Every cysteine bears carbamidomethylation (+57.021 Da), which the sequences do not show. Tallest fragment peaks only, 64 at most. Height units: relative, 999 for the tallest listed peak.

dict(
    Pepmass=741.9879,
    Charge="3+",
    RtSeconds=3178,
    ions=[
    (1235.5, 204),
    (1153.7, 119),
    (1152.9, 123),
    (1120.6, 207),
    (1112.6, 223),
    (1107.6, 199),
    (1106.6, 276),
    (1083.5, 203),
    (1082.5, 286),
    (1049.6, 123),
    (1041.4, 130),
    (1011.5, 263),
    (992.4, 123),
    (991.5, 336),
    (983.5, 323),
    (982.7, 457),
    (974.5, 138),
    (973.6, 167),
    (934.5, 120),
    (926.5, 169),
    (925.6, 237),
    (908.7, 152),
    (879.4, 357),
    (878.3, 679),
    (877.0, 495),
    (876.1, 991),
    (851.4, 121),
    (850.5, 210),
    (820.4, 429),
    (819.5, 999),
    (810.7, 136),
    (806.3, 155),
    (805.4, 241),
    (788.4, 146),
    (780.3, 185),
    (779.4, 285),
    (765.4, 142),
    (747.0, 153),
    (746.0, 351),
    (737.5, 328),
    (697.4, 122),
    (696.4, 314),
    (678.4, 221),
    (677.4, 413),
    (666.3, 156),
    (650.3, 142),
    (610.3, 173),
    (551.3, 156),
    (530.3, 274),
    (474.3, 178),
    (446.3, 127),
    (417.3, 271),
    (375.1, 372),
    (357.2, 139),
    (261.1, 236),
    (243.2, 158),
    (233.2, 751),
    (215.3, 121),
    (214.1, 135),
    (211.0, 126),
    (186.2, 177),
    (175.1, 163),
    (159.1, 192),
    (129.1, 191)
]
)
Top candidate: CVN[+0.9840]VIFVGDHGMEDVTCDR - 90%
Modifications: deamidation on N3; Calculated mass: 2222.9395 Da; Error: +1.1 ppm; Taxon: Homo sapiens; Observed mass: 2222.942 Da; Order taken from the database: C1-V2, G8-D9, G11-M12, T16-D18
Labelled peaks: y14^2+ 819.5, y15^2+ 876.1, y17^2+ 982.7, b3 375.1, y13^2+ 746.0, y12^2+ 696.4, y9 1082.5, a7 805.4, y16^2+ 925.6, y9 13C 1083.5, b4 474.3, y10^2+ 610.3, y1 175.1, y4 551.3, b12^2+ 666.3, y6 765.4, y5 650.3, b3-18 357.2

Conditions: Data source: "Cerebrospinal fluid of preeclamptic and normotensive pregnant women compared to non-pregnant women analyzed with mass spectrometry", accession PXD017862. Organism: Homo sapiens. CSF (1 mL) taken before anesthetic administration, centrifuged within one hour, stored at -80 °C; label-free LC-MS/MS on an Orbitrap Fusion Lumos. Recorded for this sample: material: cerebrospinal fluid. Digestion was done with trypsin. Fragmentation by HCD; spectra measured on Orbitrap Fusion Lumos. Fragment m/z values are accurate only to about 0.5.